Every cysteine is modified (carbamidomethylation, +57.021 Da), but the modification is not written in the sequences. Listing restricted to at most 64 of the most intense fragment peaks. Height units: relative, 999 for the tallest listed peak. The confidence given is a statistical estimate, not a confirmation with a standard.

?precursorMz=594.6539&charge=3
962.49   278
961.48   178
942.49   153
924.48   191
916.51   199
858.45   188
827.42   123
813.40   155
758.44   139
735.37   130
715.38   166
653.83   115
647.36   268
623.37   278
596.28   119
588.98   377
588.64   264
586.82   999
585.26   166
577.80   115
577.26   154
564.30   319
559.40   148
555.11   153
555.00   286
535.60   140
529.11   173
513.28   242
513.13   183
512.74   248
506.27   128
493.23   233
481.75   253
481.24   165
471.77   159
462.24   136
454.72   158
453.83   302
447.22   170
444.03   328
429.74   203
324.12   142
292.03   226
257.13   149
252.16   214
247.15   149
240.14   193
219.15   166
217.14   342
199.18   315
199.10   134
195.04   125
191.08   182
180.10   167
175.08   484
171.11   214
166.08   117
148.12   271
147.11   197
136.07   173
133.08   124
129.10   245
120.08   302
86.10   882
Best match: KGENDLPGLTDIEKPR
P(correct): 0.60
Observed mass: 1780.940 Da
Identified fragments: imm(L/I) = 86.10, y7++ = 429.74, y9-NH3++ = 506.27, b10++ = 513.28, precursor-H2O+++ = 588.64, precursor-NH3+++ = 588.98, y15++ = 827.42, y7 = 858.45, b9 = 924.48

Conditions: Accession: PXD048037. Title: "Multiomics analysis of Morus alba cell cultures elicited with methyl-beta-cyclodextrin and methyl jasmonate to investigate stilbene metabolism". Sample source (organism): Morus alba. The sample: material: suspension culture cells; extract: total protein, phenol extraction, tryptic digest; time: 48 h. Peptides were generated by digestion with trypsin. The measurements used 6550 iFunnel Q-TOF LC/MS as the mass spectrometer and CID for fragmentation.